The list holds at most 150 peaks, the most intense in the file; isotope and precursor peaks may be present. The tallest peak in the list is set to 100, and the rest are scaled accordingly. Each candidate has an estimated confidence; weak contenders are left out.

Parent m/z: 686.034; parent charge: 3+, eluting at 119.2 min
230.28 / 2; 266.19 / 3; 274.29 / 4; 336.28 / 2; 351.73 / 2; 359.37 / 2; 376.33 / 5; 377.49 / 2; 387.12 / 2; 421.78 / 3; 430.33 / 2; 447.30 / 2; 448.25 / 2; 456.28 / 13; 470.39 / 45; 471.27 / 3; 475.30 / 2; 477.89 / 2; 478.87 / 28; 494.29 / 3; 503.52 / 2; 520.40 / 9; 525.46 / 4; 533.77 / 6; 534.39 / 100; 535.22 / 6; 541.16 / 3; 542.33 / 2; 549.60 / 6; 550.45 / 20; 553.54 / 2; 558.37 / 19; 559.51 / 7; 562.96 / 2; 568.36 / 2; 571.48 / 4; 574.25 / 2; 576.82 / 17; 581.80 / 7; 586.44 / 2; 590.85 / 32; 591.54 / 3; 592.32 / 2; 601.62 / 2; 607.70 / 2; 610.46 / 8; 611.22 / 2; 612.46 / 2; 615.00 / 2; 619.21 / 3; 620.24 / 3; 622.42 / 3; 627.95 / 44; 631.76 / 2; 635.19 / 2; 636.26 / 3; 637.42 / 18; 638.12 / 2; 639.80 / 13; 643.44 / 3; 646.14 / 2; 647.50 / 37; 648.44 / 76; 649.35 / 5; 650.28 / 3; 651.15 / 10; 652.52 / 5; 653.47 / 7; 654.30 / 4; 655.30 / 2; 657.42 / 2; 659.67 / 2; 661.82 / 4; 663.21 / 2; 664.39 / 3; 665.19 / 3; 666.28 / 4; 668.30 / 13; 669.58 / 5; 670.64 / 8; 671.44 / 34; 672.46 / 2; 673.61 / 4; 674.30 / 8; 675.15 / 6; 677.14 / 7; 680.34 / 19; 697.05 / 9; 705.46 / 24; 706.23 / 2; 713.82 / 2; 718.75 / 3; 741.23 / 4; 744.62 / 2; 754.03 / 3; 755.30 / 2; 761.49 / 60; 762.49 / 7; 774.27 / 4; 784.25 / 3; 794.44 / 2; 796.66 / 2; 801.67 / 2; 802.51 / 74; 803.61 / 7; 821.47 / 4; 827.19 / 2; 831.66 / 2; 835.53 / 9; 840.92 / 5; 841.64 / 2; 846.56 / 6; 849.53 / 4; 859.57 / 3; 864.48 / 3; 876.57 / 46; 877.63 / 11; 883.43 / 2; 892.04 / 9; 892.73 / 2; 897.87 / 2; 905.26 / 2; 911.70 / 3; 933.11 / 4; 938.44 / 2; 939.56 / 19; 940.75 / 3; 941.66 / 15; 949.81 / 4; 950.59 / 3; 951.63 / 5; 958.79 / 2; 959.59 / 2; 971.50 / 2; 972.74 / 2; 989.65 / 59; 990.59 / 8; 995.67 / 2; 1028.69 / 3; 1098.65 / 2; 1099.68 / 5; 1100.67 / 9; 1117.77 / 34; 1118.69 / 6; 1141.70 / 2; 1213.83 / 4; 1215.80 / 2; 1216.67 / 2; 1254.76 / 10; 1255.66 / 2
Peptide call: [TMT6plex]-EAQIMHQLDNPYIVR [high]
Calculated mass: 2055.0774 Da
Cleavages seen: 14 of 14
Protein: Tyrosine-protein kinase ZAP-70 (ZAP70, P43403)
Order not shown by the fragments: none
Assignments:
* 274.29 = y2
* 550.45 = y4
* 647.50 = y5
* 761.49 = y6
* 876.57 = y7
* 989.65 = y8
* 1117.77 = y9
* 1254.76 = y10
* 627.95 = y10²⁺
* 849.53 = y14²⁺
* 359.37 = b1
* 430.33 = b2
* 558.37 = b3
* 671.44 = b4
* 802.51 = b5
* 939.56 = b6
* 470.39 = b6²⁺
* 534.39 = b7²⁺
* 590.85 = b8²⁺
* 648.44 = b9²⁺
* 705.46 = b10²⁺
* 835.53 = b12²⁺
* 892.04 = b13²⁺
* 941.66 = b14²⁺
* 1100.67 = y9-NH3
* 653.47 = b4-H2O
* 680.34 = prec-H2O³⁺
* 654.30 = b4-H2O M+1
* 672.46 = b4 M+1
* 762.49 = y6 M+1
* 803.61 = b5 M+1
* 877.63 = y7 M+1
* 940.75 = b6 M+1
* 990.59 = y8 M+1
* 1118.69 = y9 M+1
* 1255.66 = y10 M+1

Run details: Origin (species): Homo sapiens. The sample: run type: fraction series; strain: Jurkat; material: cells; health: T-cell acute lymphoblastic leukemia cell line; time: 4 hours; tmt channels: vehicle (DMSO) x3, ALV1 1 µM, ALV2 1 µM; fraction: 20. Digestion of the proteins employed trypsin. Setup: Orbitrap Fusion Lumos, CID. Fragment tolerance: 0.5 m/z.